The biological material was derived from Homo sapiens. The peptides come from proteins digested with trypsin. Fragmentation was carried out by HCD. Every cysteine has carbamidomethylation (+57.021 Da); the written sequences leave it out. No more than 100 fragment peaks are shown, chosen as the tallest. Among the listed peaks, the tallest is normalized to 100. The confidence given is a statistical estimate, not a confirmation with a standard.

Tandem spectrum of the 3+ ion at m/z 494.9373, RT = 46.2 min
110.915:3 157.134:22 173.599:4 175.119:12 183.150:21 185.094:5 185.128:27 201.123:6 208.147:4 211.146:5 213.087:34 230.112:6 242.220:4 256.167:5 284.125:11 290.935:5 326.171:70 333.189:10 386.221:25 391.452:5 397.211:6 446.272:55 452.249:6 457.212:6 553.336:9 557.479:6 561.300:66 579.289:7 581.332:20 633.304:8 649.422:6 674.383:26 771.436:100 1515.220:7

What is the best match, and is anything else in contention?
ALAPDLMPLDLSAR
Estimated probability: 99%

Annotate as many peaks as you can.
y7 771.436, PDL internal 326.171, y5 561.300, y4 446.272, PD internal 213.087, b2 185.128, y6 674.383, y7(2+) 386.221, a2 157.134, PL-CO internal 183.150, b6 581.332, y1 175.119, APD internal 284.125, y3 333.189, a6 553.336, PDLM internal 457.212, LAPD internal 397.211, LS internal 201.123, b3 256.167, PL internal 211.146

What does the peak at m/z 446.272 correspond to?
Ion: y4. m/z: 446.272. Corresponds to the last 4 residues (LSAR), charge 1+.

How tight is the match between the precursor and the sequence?
A theoretical m/z of 494.9377 puts the error at -0.8 ppm.